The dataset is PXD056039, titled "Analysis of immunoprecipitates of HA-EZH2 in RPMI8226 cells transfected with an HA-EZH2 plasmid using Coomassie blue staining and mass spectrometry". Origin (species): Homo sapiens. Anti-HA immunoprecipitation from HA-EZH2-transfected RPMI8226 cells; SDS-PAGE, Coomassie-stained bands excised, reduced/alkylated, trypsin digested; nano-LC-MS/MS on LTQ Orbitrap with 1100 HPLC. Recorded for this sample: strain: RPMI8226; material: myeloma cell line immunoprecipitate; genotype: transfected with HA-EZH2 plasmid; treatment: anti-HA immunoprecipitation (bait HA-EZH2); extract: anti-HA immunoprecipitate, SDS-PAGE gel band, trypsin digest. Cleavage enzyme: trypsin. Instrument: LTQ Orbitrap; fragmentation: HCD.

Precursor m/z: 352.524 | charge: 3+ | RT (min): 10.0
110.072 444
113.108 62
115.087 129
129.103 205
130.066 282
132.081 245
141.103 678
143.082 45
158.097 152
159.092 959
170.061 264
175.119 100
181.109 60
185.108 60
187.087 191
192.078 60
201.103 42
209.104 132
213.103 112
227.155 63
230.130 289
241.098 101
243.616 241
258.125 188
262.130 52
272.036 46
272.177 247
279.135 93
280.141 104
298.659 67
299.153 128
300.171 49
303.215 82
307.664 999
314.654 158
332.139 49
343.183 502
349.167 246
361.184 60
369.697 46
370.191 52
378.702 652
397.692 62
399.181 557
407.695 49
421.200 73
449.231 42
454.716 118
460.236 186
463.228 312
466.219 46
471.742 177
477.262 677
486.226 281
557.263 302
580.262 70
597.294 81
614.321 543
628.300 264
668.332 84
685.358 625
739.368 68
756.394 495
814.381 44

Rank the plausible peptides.
LWAAHC(+71.04)RK (probable)

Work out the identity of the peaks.
303.215 -> y(2) | 477.262 -> y(3) | 614.321 -> y(4) | 307.664 -> y(4) 2+ | 685.358 -> y(5) | 343.183 -> y(5) 2+ | 756.394 -> y(6) | 378.702 -> y(6) 2+ | 471.742 -> y(7) 2+ | 300.171 -> b(2) | 129.103 -> y(1)-H2O | 460.236 -> y(3)-NH3 | 597.294 -> y(4)-NH3 | 299.153 -> y(4)-NH3 2+ | 668.332 -> y(5)-NH3 | 739.368 -> y(6)-NH3 | 370.191 -> y(6)-NH3 2+ | 463.228 -> y(7)-NH3 2+ | 272.177 -> a(2) | 115.087 -> int. AA-CO | 143.082 -> int. AA | 181.109 -> int. AH-CO | 209.104 -> int. AH | 230.130 -> int. WA-CO | 258.125 -> int. WA | 280.141 -> int. AAH | 466.219 -> int. WAAH | 110.072 -> imm(H) | 159.092 -> imm(W)

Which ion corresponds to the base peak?
Peak m/z 307.664 -> y(4) 2+: the last 4 residues (HCRK), charge 2+.

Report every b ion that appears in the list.
b2.

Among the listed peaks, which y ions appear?
y2, y3, y4, y5, y6 and y7.